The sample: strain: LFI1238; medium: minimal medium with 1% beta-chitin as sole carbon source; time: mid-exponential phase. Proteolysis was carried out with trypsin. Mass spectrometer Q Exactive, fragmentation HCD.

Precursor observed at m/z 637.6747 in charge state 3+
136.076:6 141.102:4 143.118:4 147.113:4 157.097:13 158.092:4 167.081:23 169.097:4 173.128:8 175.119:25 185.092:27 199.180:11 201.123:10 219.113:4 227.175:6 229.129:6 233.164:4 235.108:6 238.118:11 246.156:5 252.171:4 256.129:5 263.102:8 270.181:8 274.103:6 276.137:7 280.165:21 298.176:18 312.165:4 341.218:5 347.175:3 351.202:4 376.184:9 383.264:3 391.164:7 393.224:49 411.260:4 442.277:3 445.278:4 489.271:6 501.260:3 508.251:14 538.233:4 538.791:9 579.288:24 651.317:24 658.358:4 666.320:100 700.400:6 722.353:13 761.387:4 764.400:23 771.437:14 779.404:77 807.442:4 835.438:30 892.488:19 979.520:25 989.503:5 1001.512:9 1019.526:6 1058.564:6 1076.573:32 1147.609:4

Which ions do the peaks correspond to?
175.119  y1 +R
246.156  y2 +A
393.224  y3 +F
508.251  y4 +D
579.288  y5 +A
666.320  y6 +S
779.404  y7 +L
892.488  y8 +I
979.520  y9 +S
1076.573  y10 +P
538.791  y10(2+)
1147.609  y11 +A
276.137  b2 +M(ox)K
391.164  b3 +D
538.233  b4 +F
651.317  b5 +L
764.400  b6 +I
835.438  b7 +A
1019.526  b9 +PS
158.092  y1-NH3
229.129  y2-NH3
761.387  y7-H2O
1058.564  y10-H2O
700.400  b6-CH4SO
771.437  b7-CH4SO
1001.512  b9-H2O
501.260  b9-H2O(2+)
658.358  b12-NH3(2+)
807.442  a7
141.102  internal AP-CO
157.097  internal PS-CO
167.081  internal PS-H2O
169.097  internal AP
173.128  internal SI-CO
185.092  internal PS
199.180  internal LI-CO
201.123  internal SI
219.113  internal FA
227.175  internal LI
235.108  internal DF-CO
238.118  internal APS-H2O
256.129  internal APS
263.102  internal DF
274.103  internal SAD
280.165  internal PSI-H2O
298.176  internal PSI
376.184  internal DFL
411.260  internal PSIL
445.278  internal FLIA
489.271  internal DFLI

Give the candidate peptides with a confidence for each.
1. M(ox)KDFLIAPSILSADFAR [confident]

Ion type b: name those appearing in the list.
b2, b3, b4, b5, b6, b7 and b9.

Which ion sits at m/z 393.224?
At m/z 393.224: y3, corresponding to the last 3 residues (FAR), charge 1+.

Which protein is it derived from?
Ribulose-phosphate 3-epimerase (rpe, B6EM47), residues 1 to 17.

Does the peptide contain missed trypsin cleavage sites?
Cleavage was missed after K2, for a total of 1.